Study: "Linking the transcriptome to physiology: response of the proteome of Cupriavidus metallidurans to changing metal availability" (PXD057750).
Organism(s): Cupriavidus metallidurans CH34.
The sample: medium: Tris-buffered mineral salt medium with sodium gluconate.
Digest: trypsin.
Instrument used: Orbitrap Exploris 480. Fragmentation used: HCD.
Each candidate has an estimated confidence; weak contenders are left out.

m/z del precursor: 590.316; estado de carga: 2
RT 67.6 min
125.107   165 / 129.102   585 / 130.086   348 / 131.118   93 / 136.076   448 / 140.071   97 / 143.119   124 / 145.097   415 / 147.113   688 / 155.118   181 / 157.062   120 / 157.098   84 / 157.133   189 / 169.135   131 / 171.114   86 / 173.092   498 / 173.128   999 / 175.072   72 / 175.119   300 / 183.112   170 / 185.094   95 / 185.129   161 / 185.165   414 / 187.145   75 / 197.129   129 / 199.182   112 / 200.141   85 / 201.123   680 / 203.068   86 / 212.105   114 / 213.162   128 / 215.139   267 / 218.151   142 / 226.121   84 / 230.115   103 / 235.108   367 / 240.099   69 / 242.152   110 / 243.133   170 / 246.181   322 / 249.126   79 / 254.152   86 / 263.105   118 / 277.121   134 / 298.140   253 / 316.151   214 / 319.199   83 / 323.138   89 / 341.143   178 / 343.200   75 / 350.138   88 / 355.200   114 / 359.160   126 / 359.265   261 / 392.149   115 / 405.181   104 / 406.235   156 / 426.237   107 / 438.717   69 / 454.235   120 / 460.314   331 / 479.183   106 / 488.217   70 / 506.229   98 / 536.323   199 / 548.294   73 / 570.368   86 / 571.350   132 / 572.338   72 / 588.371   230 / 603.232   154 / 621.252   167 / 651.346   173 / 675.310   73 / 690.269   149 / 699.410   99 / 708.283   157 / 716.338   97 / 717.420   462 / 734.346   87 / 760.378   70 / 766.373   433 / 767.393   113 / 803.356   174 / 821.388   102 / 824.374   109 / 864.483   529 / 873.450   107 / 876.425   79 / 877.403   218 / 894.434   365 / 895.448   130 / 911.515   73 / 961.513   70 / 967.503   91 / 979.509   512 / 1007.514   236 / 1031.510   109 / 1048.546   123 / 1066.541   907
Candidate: LSDFEQTLVK [almost certain, 99%]
Mods: none
Monoisotopic mass: 1178.6183 Da
Matched intensity: 41%
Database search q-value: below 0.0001
Protein: Valine--tRNA ligase (valS, Q1LK19)
Protein positions: 936-945
Observed mass: 1178.617 Da
Order not shown by the fragments: none
Assigned peaks: 147.113 -> y1, 246.181 -> y2, 359.265 -> y3, 460.314 -> y4, 588.371 -> y5, 717.420 -> y6, 864.483 -> y7, 979.509 -> y8, 1066.541 -> y9, 201.123 -> b2, 316.151 -> b3, 129.102 -> y1-H2O, 130.086 -> y1-NH3, 571.350 -> y5-NH3, 699.410 -> y6-H2O, 183.112 -> b2-H2O, 298.140 -> b3-H2O, 803.356 -> b7-H2O, 173.128 -> a2, 343.200 -> QTL internal